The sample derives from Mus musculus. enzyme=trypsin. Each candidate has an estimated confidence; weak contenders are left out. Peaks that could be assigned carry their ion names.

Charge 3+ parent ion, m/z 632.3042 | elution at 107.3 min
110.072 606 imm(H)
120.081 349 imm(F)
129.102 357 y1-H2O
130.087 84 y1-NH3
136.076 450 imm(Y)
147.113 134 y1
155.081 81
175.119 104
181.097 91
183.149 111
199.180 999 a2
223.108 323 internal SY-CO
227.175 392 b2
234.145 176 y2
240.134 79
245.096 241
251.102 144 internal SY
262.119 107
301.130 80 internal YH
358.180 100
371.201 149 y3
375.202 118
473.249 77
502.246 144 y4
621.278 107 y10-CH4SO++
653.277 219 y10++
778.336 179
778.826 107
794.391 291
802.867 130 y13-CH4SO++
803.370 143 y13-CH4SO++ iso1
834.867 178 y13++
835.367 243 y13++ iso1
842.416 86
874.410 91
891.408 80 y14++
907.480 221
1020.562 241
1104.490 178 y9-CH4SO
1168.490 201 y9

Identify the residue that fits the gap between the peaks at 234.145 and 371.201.
Between the peaks lies a gap of 137.056, matching histidine (H), for which the residue mass is 137.059.

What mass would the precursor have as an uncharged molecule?
1893.891 Da, i.e. (m/z − 1.00728) × 3.

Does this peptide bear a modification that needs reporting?
Yes. Modification entry: oxidation on M9.

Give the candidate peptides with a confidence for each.
1. LLLSYHGWM(+15.99)FEMHSK - 98%